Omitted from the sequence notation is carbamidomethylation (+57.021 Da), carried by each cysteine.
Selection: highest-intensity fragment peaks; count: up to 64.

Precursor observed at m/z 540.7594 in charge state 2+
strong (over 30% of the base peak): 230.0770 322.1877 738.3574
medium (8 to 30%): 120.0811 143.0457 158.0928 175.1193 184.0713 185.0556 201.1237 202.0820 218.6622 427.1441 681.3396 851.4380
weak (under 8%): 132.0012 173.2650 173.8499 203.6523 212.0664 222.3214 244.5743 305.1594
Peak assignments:
  175.1193 y1 +R
  322.1877 y2 +F
  681.3396 y5 +PFD
  738.3574 y6 +G
  851.4380 y7 +I
  230.0770 b2 +ND
  158.0928 y1-NH3
  305.1594 y2-NH3
  212.0664 b2-H2O
  202.0820 a2
  120.0811 F immonium
Best match: NDIGPFDFR (confidence 99%)
Modified residues: none; Error: +0.6 ppm; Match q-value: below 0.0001; From protein: LPS-assembly protein LptD (imp, B4F2H9); Position in protein: 404-412; Residues whose order the peaks leave open: N1-D2, P5-D7

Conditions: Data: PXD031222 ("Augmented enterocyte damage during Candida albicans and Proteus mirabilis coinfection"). Species listed for the study: Candida albicans and Proteus mirabilis HI4320. The sample: strain: HI4320; medium: KBM cell culture medium; treatment: none (unconditioned medium); time: 5 h. Peptides were produced with trypsin as the protease. Mass spectrometer: Q Exactive HF.